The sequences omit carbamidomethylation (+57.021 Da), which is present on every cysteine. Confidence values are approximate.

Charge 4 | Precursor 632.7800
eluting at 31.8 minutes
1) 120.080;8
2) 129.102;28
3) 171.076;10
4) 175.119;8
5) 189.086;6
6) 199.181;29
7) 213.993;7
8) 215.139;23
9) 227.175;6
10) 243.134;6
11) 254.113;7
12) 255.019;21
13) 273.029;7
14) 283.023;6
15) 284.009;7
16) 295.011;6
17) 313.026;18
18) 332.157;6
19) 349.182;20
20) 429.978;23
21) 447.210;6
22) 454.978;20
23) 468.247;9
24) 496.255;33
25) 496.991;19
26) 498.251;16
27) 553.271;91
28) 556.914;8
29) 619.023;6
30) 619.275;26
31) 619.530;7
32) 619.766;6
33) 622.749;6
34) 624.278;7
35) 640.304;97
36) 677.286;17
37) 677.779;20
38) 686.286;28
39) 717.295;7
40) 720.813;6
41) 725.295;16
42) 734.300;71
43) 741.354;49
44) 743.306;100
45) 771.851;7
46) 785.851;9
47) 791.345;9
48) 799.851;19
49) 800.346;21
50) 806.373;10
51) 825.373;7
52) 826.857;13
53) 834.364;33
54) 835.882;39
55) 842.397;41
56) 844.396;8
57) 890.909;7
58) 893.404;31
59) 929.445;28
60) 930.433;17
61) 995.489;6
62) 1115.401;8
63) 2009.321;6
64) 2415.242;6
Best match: EIKDSTSQHDDDNISTTSGFSSR picked at isotope +1
Confidence: low
Alternative assignments: EIKDSTSQHDDDN(deam)ISTTSGFSSR - very low
Protein: Nuclear pore complex protein Nup153 (NUP153, P49790) | Location: 168-190 | Species: Homo sapiens
Ion assignments, taking the likeliest candidate:
| m/z | ion |
|---|---|
| 743.31 | b(13) 2+ |
| 640.30 | y(6) |
| 553.27 | y(5) |
| 734.30 | b(13)-H2O 2+ |
| 741.35 | y(7) |
| 842.40 | y(8) |
| 496.26 | y(4) |
| 834.36 | b(15)-H2O 2+ |
| 929.45 | y(9) |
| 686.29 | b(12) 2+ |
| 215.14 | a(2) |
| 800.35 | b(14) 2+ isotope |
| 349.18 | y(3) |
| 677.78 | b(12)-NH3 2+ |
| 799.85 | b(14) 2+ |
| 677.29 | b(12)-H2O 2+ |
| 171.08 | int. ST-H2O |
| 791.35 | b(14)-NH3 2+ |
| 468.25 | b(4)-H2O |
| 175.12 | y(1) |
| 120.08 | imm F |
| 825.37 | y(8)-NH3 |
| 332.16 | y(3)-NH3 |
| 243.13 | b(2) |
| 189.09 | int. ST |
| 619.77 | b(11)-H2O 2+ |

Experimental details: Species sampled: Homo sapiens. Protein cleavage by trypsin. The data were collected using HCD fragmentation.